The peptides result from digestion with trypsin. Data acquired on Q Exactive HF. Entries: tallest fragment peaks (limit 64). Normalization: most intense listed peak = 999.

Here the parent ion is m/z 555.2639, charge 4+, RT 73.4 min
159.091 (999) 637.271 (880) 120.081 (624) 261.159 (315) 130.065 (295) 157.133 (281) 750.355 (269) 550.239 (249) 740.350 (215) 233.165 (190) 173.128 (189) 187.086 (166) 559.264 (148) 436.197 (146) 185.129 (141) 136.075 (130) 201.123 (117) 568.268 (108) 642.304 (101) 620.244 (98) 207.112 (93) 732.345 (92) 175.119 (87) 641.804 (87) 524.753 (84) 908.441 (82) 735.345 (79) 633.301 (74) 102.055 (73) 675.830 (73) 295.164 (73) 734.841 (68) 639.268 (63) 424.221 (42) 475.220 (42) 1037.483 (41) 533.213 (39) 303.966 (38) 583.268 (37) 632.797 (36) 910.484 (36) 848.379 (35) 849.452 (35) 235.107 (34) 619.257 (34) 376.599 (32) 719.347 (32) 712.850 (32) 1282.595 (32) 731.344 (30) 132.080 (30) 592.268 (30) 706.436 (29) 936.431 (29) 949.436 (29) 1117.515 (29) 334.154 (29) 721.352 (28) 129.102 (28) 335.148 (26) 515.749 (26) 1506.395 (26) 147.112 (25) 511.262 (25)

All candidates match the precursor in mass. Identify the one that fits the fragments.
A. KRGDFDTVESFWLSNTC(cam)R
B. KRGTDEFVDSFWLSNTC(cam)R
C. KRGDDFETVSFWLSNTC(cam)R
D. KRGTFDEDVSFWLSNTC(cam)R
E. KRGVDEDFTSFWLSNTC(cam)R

C, that is, KRGDDFETVSFWLSNTC(cam)R.

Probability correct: 99%
Fragment annotation:
immonium E: 102.055
immonium F: 120.081
immonium W: 159.091
internal TV-CO: 173.128
y1: 175.119
internal TV: 201.123
internal SF-CO: 207.112
internal SF: 235.107
internal FW: 334.154
y2: 335.148
y3: 436.197
b8++: 475.220
b9-H2O++: 515.749
b9++: 524.753
y4-NH3: 533.213
y4: 550.239
b10-H2O++: 559.264
b10++: 568.268
y5-H2O: 619.257
y5-NH3: 620.244
b11-H2O++: 632.797
b11-NH3++: 633.301
y5: 637.271
b11++: 641.804
b11++ iso1: 642.304
b6: 719.347
y6-H2O: 732.345
b12++: 734.841
b12++ iso1: 735.345
y6: 750.355
b7: 848.379
y7: 936.431
b8: 949.436
b10-H2O: 1117.515
b11: 1282.595